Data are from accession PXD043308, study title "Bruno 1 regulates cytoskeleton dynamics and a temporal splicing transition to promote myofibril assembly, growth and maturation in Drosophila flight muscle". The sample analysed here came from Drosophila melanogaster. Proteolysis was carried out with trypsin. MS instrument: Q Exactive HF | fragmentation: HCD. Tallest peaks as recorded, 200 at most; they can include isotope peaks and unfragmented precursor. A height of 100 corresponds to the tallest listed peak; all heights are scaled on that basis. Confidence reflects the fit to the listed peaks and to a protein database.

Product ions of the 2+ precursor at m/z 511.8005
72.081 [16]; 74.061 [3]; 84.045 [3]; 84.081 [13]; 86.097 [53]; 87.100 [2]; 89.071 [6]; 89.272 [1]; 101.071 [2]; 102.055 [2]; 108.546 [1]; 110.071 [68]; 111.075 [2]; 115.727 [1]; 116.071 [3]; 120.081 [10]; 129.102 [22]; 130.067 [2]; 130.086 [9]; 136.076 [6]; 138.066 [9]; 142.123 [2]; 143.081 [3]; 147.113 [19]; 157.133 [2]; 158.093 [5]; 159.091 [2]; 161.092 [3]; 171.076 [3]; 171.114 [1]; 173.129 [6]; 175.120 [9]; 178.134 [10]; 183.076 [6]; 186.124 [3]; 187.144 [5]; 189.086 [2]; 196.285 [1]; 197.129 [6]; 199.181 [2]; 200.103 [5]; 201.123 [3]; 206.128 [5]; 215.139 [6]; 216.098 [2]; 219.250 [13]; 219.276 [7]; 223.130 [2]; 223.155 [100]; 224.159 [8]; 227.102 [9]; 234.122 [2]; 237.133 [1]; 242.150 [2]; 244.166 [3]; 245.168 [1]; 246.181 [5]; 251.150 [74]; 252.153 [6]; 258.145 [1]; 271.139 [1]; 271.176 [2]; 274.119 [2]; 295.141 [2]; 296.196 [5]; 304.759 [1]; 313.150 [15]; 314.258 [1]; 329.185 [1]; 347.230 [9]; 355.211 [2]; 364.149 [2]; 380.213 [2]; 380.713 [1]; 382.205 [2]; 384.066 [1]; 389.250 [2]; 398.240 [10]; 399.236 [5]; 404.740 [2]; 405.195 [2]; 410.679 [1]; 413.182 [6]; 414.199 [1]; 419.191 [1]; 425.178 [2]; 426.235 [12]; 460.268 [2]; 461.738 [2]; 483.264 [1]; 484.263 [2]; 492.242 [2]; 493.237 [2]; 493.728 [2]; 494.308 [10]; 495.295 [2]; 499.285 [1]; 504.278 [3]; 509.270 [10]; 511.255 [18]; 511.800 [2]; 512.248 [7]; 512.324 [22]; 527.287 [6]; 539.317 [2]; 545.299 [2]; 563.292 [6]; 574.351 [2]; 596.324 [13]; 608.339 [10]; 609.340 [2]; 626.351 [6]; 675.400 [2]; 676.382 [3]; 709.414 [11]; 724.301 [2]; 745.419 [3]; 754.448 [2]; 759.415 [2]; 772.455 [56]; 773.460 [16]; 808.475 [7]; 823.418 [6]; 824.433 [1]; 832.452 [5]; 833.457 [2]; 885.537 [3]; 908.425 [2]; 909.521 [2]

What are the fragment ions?
y1 +K at 147.113, y2 +V at 246.181, y3 +T at 347.230, y5 +NI at 574.351, y6 +T at 675.400, y7 +P at 772.455, y8 +L at 885.537, b2 +HL at 251.150, b5 +PTN at 563.292, b6 +I at 676.382, y1-H2O at 129.102, y1-NH3 at 130.086, y7-H2O at 754.448, b7-H2O at 759.415, b7-H2O^2 at 380.213, a2 at 223.155, p^2 at 511.800, internal TV-CO at 173.129, internal IT-CO at 187.144, internal IT-H2O at 197.129, internal TV at 201.123, internal IT at 215.139, internal TN at 216.098, internal PTN-H2O at 295.141, internal PTN at 313.150, internal LPTN at 426.235, internal PTNITV at 626.351, V immonium at 72.081, T immonium at 74.061, K-NH3 immonium at 84.081, L/I immonium at 86.097, H immonium at 110.071, L/I immonium isotope at 87.100, H immonium isotope at 111.075, a2 isotope at 224.159, b2 isotope at 252.153, b7-H2O^2 isotope at 380.713, y7 isotope at 773.460

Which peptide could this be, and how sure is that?
HLPTNITVK
Probability correct: 90%
Close rivals: none in contention

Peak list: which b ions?
b2, b5 and b6.

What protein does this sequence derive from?
AT22563p2 (Dmel\CG30100, A1ZAD7), residues 61 to 69.

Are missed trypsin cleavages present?
The peptide contains none.